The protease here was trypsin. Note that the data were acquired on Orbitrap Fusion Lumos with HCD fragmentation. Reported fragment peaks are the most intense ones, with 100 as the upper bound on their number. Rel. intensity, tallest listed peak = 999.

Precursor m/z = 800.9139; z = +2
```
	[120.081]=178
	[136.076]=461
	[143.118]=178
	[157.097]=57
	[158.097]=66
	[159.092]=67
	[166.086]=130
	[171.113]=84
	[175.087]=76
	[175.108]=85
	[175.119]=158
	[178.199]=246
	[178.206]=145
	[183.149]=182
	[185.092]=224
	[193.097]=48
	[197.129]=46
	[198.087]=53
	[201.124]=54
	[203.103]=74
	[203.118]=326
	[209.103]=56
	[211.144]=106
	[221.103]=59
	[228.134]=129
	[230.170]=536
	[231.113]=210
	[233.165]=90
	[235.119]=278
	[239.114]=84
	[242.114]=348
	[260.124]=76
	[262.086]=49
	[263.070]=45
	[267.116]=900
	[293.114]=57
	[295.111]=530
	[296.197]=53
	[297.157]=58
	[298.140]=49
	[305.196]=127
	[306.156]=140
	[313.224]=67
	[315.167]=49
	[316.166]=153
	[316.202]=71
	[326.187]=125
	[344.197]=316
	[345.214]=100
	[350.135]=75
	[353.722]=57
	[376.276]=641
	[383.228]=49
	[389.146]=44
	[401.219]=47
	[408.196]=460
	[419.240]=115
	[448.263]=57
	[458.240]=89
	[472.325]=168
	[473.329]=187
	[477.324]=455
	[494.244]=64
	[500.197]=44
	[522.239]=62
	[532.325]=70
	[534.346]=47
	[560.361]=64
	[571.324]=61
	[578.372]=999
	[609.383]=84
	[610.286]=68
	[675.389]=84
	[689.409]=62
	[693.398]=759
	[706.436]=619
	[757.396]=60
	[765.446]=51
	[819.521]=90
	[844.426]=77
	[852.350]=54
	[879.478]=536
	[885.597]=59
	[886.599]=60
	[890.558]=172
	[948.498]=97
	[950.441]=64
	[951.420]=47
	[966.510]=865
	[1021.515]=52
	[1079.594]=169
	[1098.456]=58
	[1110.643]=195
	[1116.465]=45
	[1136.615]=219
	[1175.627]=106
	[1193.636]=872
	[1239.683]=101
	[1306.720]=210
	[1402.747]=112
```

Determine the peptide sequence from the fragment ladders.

At charge 2+, a precursor m/z of 800.9139 gives a neutral mass of 1599.813 Da.

y ions, from the C-terminus, starting at water plus a proton (19.018):
y1 376.276: +357.258 = K(+229.16)
y2 477.324: +101.048 = T
y3 578.372: +101.048 = T
y4 693.398: +115.026 = D
y5 879.478: +186.080 = W
y6 966.510: +87.032 = S
y7 1079.594: +113.084 = L/I
y8 1136.615: +57.021 = G
y9 1193.636: +57.021 = G
y10 1306.720: +113.084 = L/I
Remainder from the last y ion to MH+: 294.10 = a gap that could be F + M(+15.99), or M + Y

b series | from N-terminus | start H+ (1.007):
b2 295.111: +294.104 = a gap that could be F + M(+15.99), or M + Y
b3 408.196: +113.085 = L/I
b 522.239: +114.043 = a gap consistent with N, or G + G

These steps get as far as [294.104]LGGLSWDTTK(tmt), leaving the gaps open. L = Leu or Ile.

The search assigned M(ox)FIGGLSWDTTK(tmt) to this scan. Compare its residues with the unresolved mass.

Gap 294.104 -> M(ox)F (294.104)
Peptide mass: 1599.817 Da (calculated).

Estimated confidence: confident, 99%
Labelled peaks:
immonium F 120.081
int(IG-CO) 143.118
immonium W 159.092
int(IG) 171.113
int(TT-CO) 175.108
int(TT-H2O) 185.092
int(LS) 201.124
int(TT) 203.103
int(IGG) 228.134
tag ion 230.170
b(2)-CH4SO 231.113
a(2) 267.116
b(2) 295.111
int(GGLS) 315.167
b(3)-CH4SO 344.197
y(1) 376.276
int(SWD) 389.146
b(4)-CH4SO 401.219
b(3) 408.196
b(5)-CH4SO 458.240
y(2) 477.324
a(5) 494.244
b(5) 522.239
y(3)-H2O 560.361
b(6)-CH4SO 571.324
y(3) 578.372
y(4)-H2O 675.389
y(4) 693.398
y(5) 879.478
y(6)-H2O 948.498
y(6) 966.510
y(7) 1079.594
y(8) 1136.615
y(9)-H2O 1175.627
y(9) 1193.636
y(10) 1306.720